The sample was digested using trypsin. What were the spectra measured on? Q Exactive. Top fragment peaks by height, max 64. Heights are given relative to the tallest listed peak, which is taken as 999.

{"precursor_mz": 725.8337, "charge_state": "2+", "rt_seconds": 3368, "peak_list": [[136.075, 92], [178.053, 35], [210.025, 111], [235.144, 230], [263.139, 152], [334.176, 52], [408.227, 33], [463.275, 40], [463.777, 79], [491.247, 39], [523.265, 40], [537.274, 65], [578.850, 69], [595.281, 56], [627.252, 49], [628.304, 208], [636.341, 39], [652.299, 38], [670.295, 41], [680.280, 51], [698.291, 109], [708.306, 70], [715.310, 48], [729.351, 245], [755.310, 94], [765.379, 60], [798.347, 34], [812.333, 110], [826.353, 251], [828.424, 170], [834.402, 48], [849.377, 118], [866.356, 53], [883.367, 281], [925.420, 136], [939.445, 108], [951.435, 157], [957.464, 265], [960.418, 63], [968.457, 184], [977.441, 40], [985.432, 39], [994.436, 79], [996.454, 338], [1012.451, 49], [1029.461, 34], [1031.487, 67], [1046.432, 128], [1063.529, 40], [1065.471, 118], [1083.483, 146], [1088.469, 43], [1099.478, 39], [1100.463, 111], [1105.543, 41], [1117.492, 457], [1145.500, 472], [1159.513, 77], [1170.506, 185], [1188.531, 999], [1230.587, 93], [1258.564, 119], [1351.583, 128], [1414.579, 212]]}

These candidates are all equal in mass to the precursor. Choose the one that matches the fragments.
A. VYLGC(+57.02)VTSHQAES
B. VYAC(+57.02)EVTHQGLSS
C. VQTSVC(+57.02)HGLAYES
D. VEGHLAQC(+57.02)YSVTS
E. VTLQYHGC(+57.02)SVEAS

The peptide is VYAC(+57.02)EVTHQGLSS (B).

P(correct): 99%
Matched peaks:
| m/z | ion |
|---|---|
| 136.075 | immonium Y |
| 235.144 | a2 |
| 263.139 | b2 |
| 334.176 | b3 |
| 491.247 | y5 |
| 628.304 | y6 |
| 729.351 | y7 |
| 828.424 | y8 |
| 939.445 | y9-H2O |
| 957.464 | y9 |
| 960.418 | b8 |
| 1088.469 | b9 |
| 1099.478 | y10-H2O |
| 1100.463 | y10-NH3 |
| 1117.492 | y10 |
| 1145.500 | b10 |
| 1170.506 | y11-H2O |
| 1188.531 | y11 |
| 1351.583 | y12 |